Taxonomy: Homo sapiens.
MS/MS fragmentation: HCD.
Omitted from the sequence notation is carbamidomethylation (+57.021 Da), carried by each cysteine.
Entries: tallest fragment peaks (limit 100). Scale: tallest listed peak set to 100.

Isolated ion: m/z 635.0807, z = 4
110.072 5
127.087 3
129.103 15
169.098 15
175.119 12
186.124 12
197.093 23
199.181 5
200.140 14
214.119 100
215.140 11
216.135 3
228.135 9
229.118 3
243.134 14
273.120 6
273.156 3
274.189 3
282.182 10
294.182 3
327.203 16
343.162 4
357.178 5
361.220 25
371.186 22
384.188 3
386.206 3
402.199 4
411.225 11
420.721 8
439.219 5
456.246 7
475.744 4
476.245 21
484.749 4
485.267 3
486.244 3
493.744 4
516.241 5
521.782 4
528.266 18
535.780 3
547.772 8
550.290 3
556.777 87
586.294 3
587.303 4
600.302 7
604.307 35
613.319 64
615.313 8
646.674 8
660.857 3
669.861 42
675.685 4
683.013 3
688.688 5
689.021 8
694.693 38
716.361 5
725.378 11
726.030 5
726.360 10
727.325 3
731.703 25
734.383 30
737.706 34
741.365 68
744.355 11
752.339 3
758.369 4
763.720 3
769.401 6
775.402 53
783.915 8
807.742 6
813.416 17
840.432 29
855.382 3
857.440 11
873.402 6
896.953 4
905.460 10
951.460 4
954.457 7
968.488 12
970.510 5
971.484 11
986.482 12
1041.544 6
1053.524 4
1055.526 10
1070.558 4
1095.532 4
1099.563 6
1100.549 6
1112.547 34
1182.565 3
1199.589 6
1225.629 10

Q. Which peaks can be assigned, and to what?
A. 175.119 y1 | 274.189 y2 | 361.220 y3 | 476.245 y4 | 604.307 y5 | 741.365 y6 | 371.186 y6++ | 840.432 y7 | 420.721 y7++ | 968.488 y8 | 484.749 y8++ | 1055.526 y9 | 528.266 y9++ | 1112.547 y10 | 556.777 y10++ | 1225.629 y11 | 613.319 y11++ | 669.861 y12++ | 734.383 y13++ | 783.915 y14++ | 905.460 y16++ | 646.674 y17+++ | 675.685 y18+++ | 1041.544 y19++ | 694.693 y19+++ | 737.706 y20+++ | 775.402 y21+++ | 813.416 y22+++ | 214.119 b2 | 327.203 b3 | 456.246 b4 | 600.302 b6 | 857.440 b8 | 971.484 b9 | 486.244 b9++ | 1070.558 b10 | 535.780 b10++ | 1199.589 b11 | 586.294 y5-H2O | 951.460 y8-NH3 | 475.744 y8-H2O++ | 547.772 y10-H2O++ | 660.857 y12-H2O++ | 725.378 y13-H2O++ | 896.953 y16-NH3++ | 197.093 b2-NH3 | 439.219 b4-NH3 | 954.457 b9-NH3 | 1053.524 b10-NH3 | 1182.565 b11-NH3 | 186.124 a2 | 200.140 int. NL-CO | 215.140 int. LE-CO | 216.135 int. SK | 228.135 int. NL | 229.118 int. VE | 243.134 int. LE | 273.120 int. GSQ | 273.156 int. GSK | 343.162 int. ENV | 357.178 int. NLE | 386.206 int. LGSQ | 402.199 int. EGSK | 110.072 imm H

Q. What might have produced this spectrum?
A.
* VNLEGSKENVELLGSQVHQDSVR (near certain)

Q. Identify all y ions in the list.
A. y1, y2, y3, y4, y5, y6, y7, y8, y9, y10, y11, y12, y13, y14, y16, y17, y18, y19, y20, y21 and y22.

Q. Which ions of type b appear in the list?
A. b2, b3, b4, b6, b8, b9, b10 and b11.